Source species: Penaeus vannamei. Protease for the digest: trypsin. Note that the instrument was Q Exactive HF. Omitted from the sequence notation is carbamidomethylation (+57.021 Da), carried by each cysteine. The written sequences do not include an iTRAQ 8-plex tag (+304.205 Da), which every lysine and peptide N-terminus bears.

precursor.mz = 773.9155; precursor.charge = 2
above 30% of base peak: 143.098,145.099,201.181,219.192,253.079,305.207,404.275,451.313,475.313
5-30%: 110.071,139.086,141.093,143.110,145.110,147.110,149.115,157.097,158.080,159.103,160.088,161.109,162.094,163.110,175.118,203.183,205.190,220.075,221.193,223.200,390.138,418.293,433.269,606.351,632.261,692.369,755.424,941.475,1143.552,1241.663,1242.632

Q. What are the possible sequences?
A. VAMGCCLK, probability 95%

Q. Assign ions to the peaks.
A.
- 305.21: intact tag
- 404.28: b1
- 451.31: y1
- 475.31: b2
- 606.35: b3
- 941.48: y5
- 1143.55: y7

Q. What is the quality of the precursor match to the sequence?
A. -8.2 ppm, based on a calculated m/z of 773.9218.

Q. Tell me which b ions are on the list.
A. b1, b2 and b3.

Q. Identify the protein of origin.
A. Tetraspanin (C7M84_010171, A0A0P0C4Q7), residues 162 to 169.